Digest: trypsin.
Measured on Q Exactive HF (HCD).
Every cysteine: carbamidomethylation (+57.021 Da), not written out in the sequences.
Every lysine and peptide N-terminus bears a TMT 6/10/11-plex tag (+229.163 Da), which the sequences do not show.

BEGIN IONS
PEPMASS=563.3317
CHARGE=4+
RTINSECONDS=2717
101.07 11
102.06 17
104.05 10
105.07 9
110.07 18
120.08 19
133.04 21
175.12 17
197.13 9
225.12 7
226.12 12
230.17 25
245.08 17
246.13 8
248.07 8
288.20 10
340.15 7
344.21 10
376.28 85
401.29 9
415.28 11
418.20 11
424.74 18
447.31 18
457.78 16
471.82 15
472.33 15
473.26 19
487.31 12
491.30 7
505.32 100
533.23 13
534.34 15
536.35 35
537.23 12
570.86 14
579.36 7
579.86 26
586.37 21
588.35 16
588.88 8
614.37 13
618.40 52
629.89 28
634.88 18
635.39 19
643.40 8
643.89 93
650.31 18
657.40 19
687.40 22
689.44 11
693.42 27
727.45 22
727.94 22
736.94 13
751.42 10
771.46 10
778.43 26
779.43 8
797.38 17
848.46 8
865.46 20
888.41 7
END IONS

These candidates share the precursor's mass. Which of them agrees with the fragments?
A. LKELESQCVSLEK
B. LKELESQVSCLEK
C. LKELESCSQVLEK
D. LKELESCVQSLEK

Answer: B
For the b and y ions, the match counts are 8 for A, 12 for B, 7 for C and 7 for D.

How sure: 99%
Peak labels:
m/z 101.07: imm. Q
m/z 102.06: imm. E
m/z 133.04: imm. C(cam)
m/z 230.17: intact tag
m/z 248.07: SC internal
m/z 376.28: y1
m/z 415.28: b3++
m/z 471.82: b4++
m/z 472.33: b4++ 13C
m/z 487.31: y2-H2O
m/z 505.32: y2
m/z 536.35: b5++
m/z 570.86: b6-H2O++
m/z 579.86: b6++
m/z 618.40: y3
m/z 634.88: b7-H2O++
m/z 635.39: b7-H2O++ 13C
m/z 643.89: b7++
m/z 693.42: b8++
m/z 727.94: b9-H2O++
m/z 736.94: b9++
m/z 778.43: y4
m/z 865.46: y5